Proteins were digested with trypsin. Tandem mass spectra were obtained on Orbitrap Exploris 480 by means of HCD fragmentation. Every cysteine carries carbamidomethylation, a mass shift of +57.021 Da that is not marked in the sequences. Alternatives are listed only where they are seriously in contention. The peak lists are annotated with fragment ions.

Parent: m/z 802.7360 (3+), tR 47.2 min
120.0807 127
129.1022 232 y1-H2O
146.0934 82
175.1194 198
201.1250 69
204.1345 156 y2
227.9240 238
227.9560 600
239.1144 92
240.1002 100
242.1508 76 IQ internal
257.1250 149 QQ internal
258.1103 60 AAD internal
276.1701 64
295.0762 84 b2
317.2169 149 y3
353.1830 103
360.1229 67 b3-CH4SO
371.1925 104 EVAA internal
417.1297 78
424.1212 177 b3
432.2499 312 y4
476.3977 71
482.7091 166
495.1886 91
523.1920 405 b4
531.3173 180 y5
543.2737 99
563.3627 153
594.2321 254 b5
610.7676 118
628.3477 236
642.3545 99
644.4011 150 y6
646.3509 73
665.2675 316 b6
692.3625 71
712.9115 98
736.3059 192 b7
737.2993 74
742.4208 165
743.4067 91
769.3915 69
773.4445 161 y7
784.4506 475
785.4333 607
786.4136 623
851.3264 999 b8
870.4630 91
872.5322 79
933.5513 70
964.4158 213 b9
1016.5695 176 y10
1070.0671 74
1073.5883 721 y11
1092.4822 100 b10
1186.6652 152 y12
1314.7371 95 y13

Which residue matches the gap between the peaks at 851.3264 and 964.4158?
Measured gap 113.0894 versus residue mass 113.0841: a match to leucine or isoleucine (L/I).

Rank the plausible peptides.
M[Oxidation]M[Oxidation]EVAAADIQQLGGSVELVDIGK (0.99)

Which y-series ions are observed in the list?
y2, y3, y4, y5, y6, y7, y10, y11, y12 and y13.

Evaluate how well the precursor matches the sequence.
Calc. m/z 802.7345, error +1.8 ppm.